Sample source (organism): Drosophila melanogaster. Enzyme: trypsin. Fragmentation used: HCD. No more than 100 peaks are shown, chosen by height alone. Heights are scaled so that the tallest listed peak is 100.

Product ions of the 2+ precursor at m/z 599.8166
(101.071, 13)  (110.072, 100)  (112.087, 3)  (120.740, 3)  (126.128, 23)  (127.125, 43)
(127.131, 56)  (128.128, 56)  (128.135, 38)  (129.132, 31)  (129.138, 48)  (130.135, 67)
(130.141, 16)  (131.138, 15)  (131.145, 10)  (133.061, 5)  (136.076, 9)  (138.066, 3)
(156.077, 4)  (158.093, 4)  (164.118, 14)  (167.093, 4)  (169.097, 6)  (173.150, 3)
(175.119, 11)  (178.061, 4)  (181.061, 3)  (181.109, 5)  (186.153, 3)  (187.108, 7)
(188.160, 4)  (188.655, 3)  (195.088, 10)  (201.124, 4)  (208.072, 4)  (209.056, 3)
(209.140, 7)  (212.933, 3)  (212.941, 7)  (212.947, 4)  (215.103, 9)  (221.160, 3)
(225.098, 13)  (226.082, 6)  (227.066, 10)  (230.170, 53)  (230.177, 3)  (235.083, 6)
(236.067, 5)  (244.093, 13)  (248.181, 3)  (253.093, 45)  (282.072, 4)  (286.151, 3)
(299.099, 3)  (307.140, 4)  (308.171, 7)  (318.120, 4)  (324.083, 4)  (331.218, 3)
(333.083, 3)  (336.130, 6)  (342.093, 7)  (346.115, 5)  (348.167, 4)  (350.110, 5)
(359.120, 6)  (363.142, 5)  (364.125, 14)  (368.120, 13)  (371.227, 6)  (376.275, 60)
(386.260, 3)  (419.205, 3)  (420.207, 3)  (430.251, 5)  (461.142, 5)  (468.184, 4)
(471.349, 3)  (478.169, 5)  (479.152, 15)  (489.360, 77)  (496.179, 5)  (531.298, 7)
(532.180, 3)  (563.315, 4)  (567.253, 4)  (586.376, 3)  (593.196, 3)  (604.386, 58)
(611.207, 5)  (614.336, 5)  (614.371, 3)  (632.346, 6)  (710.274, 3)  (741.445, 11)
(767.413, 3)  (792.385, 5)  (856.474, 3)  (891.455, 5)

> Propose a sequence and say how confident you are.
VDQDHDLK[TMT6plex] (99%)

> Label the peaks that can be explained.
101.071,imm Q
110.072,imm H
126.128,tag reporter
127.125,tag reporter
127.131,tag reporter
128.128,tag reporter
128.135,tag reporter
129.132,tag reporter
129.138,tag reporter
130.135,tag reporter
130.141,tag reporter
131.138,tag reporter
131.145,tag reporter
187.108,a2
215.103,b2
230.170,cleaved tag
359.120,int(DQD)
368.120,int(DHD)
371.227,y4 2+
376.275,y1
471.349,y2-H2O
489.360,y2
496.179,int(DQDH)
586.376,y3-H2O
604.386,y3
710.274,b6
741.445,y4
856.474,y5

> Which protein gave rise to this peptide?
Claspin (Claspin, Q8IRB5), residues 362 to 369.

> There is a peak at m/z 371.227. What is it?
What appears at m/z 371.227 is y4 2+, namely the last 4 residues (HDLK), charge 2+.

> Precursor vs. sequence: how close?
Computed m/z 599.8169, giving -0.5 ppm error.

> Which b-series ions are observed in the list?
b2 and b6.